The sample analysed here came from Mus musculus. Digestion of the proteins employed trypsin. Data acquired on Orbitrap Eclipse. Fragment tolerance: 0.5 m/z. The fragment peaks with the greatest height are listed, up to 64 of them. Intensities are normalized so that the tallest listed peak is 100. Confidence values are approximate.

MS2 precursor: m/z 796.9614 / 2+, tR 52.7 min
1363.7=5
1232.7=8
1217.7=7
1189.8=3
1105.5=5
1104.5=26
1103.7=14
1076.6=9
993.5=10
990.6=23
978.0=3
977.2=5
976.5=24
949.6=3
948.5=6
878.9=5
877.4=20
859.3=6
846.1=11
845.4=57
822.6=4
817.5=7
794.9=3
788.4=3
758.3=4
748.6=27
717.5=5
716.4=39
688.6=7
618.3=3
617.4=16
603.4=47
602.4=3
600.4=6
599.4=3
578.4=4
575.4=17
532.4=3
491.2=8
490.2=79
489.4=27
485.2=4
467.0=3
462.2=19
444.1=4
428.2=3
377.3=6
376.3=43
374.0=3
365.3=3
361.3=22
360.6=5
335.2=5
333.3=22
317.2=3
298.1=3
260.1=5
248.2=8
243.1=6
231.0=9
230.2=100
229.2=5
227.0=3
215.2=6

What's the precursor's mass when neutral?
Neutral mass = 2 × (m/z − 1.00728) = 1591.908 Da.

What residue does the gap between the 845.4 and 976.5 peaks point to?
gap=131.1; residue=methionine (M); residue mass=131.0

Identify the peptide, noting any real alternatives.
[TMT6plex]-MEILEMQLK[TMT6plex] (99%)

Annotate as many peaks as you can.
ion	m/z
a1	333.3
b1	361.3
y1	376.3
y1 M+1	377.3
a2	462.2
y2	489.4
b2	490.2
b2 M+1	491.2
a3	575.4
y3-H2O	599.4
y3-NH3	600.4
b3	603.4
y3	617.4
y3 M+1	618.3
b4	716.4
b4 M+1	717.5
y4	748.6
a5	817.5
b5	845.4
y5	877.4
a6	948.5
b6	976.5
y6	990.6
a7	1076.6
y7	1103.7
b7	1104.5
b7 M+1	1105.5
b8	1217.7
y8	1232.7